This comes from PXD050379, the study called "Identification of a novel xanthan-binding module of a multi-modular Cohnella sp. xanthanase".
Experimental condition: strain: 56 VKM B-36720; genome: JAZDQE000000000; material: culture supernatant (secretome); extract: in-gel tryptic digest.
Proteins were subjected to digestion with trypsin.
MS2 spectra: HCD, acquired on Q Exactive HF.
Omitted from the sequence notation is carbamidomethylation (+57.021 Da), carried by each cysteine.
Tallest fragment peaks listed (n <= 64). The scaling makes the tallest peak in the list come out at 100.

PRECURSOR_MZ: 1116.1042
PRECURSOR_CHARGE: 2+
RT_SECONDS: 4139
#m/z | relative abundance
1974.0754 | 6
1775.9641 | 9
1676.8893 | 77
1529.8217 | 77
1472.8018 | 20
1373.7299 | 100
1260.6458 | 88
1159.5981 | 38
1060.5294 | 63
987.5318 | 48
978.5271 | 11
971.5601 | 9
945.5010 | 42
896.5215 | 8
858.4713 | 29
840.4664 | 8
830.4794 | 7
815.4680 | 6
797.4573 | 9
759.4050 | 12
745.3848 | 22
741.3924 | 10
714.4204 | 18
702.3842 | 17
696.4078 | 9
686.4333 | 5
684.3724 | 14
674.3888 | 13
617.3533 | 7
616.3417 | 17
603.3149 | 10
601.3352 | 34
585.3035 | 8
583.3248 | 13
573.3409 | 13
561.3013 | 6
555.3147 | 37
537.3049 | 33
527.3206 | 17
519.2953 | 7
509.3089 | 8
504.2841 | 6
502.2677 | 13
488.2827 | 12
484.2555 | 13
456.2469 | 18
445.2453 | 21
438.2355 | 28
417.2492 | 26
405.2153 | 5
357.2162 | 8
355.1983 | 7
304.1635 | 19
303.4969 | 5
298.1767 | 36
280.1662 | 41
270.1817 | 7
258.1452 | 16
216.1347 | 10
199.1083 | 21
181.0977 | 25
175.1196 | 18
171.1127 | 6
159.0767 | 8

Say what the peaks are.
175.1196 is y1 +R; 304.1635 is y2 +E; 417.2492 is y3 +I; 488.2827 is y4 +A; 616.3417 is y5 +Q; 745.3848 is y6 +E; 945.5010 is y8 +SI; 1060.5294 is y9 +D; 1159.5981 is y10 +V; 1260.6458 is y11 +T; 1472.8018 is y13 +VL; 1529.8217 is y14 +G; 1676.8893 is y15 +F; 1775.9641 is y16 +V; 1974.0754 is y18 +PT; 987.5318 is y18++; 159.0767 is b2 +TG; 258.1452 is b3 +V; 355.1983 is b4 +P; 456.2469 is b5 +T; 555.3147 is b6 +V; 702.3842 is b7 +F; 759.4050 is b8 +G; 858.4713 is b9 +V; 971.5601 is b10 +L; 1373.7299 is b14; 978.5271 is y18-H2O++; 438.2355 is b5-H2O; 537.3049 is b6-H2O; 684.3724 is b7-H2O; 741.3924 is b8-H2O; 840.4664 is b9-H2O; 527.3206 is a6; 674.3888 is a7; 830.4794 is a9; 171.1127 is int. PT-CO; 181.0977 is int. PT-H2O; 199.1083 is int. PT; 270.1817 is int. GVL; 280.1662 is int. VPT-H2O; 298.1767 is int. VPT; 405.2153 is int. TVFG; 445.2453 is int. PTVF; 502.2677 is int. PTVFG; 601.3352 is int. PTVFGV

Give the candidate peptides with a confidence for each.
TGVPTVFGVLTVDSIEQAIER
How sure: 0.99

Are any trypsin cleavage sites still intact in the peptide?
There are none.

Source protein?
6,7-dimethyl-8-ribityllumazine synthase (ribE, A0ABT6THV8, Cohnella hashimotonis), residues 108 to 128.

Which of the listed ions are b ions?
b2, b3, b4, b5, b6, b7, b8, b9, b10 and b14.